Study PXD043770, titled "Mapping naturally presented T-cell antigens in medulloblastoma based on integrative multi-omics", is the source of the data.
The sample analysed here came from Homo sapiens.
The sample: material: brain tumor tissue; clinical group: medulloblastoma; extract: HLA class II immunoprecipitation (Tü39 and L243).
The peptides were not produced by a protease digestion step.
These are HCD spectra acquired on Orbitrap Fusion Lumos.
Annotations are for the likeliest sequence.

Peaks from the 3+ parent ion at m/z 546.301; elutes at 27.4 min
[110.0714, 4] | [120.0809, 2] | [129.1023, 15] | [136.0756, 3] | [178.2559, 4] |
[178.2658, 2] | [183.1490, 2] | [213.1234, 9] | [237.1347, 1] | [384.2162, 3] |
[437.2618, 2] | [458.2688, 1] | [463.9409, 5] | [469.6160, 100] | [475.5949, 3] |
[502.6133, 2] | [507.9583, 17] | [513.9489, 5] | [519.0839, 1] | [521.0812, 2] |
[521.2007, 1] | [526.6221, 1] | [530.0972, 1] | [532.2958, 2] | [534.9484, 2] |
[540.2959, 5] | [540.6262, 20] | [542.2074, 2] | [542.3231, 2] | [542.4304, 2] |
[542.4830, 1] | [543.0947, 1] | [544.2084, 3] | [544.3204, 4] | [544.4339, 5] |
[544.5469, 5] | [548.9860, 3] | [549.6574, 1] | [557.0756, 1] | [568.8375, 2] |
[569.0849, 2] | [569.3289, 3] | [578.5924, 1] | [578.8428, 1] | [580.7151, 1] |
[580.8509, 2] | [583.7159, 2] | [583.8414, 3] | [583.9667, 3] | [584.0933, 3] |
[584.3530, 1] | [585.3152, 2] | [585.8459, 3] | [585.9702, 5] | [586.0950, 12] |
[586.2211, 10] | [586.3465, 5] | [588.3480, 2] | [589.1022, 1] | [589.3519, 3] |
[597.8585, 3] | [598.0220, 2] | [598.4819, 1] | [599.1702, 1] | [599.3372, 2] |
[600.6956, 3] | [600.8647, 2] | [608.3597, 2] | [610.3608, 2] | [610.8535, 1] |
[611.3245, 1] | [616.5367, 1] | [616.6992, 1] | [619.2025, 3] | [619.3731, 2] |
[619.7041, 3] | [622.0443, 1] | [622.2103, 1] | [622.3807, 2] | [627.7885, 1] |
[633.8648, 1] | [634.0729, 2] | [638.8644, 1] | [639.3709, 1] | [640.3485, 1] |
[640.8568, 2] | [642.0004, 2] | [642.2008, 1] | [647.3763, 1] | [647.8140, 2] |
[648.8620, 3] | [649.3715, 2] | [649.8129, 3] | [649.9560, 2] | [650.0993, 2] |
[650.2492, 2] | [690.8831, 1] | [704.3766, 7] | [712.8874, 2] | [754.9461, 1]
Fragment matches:
| m/z | ion |
|---|---|
| 213.12 | y2+ +PP |
| 611.32 | y5+ +NRQ |
| 384.22 | y6++ +R |
| 569.33 | y9++ +KIE |
| 647.38 | y10++ +R |
| 469.62 | y11+++ +I |
| 507.96 | y12+++ +D |
| 648.86 | b10++ |
| 712.89 | b11++ +Q |
| 638.86 | y10-NH3++ |
| 640.35 | b10-NH3++ |
| 704.38 | b11-NH3++ |
| 540.30 | p-H2O+++ |
| 540.63 | p-NH3+++ |
| 639.37 | y10-NH3++ 13C |
Proposed sequence: DDIRKIERNRQPP
Match confidence: fairly confident
Matched intensity: 44%
Bond coverage: 8 of 12
Species: Homo sapiens
Measured neutral mass: 1635.881 Da